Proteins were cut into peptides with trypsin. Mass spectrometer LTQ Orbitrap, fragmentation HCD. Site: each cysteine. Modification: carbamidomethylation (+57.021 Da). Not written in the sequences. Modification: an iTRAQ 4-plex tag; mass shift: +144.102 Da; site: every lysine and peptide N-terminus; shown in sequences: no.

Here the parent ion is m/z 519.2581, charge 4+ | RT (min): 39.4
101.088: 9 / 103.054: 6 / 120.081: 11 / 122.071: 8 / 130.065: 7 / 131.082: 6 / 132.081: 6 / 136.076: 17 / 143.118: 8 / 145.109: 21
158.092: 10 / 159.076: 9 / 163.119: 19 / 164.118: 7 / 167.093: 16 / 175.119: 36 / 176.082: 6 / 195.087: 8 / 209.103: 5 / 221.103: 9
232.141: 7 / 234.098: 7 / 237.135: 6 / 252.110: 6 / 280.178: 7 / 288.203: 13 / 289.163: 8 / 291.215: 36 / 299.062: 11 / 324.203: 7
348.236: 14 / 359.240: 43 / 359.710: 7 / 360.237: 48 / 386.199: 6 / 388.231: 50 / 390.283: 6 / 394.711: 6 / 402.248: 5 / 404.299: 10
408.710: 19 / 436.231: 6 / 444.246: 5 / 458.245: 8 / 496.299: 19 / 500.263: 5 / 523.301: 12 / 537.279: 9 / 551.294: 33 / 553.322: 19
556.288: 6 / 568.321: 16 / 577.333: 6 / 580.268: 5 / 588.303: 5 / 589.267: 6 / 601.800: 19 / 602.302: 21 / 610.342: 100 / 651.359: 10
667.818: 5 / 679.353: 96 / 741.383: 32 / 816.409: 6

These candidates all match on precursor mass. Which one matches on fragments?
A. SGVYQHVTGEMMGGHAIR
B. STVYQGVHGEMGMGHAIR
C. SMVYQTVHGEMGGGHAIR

Option A, SGVYQHVTGEMMGGHAIR.

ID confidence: secure
Peak annotations: 175.119 y1 | 288.203 y2 | 359.240 y3 | 496.299 y4 | 553.322 y5 | 610.342 y6 | 741.383 y7 | 580.268 y11^2+ | 232.141 b1 | 289.163 b2 | 388.231 b3 | 551.294 b4 | 679.353 b5 | 816.409 b6 | 408.710 b6^2+ | 458.245 b7^2+ | 537.279 b9^2+ | 601.800 b10^2+ | 158.092 y1-NH3 | 360.237 a3 | 523.301 a4 | 651.359 a5 | 131.082 internal TG-CO | 159.076 internal TG | 167.093 internal GH-CO | 195.087 internal GH | 209.103 internal HA | 237.135 internal HV | 252.110 internal GGH | 136.076 Imm-Y | 145.109 whole tag | 602.302 b10^2+ 13C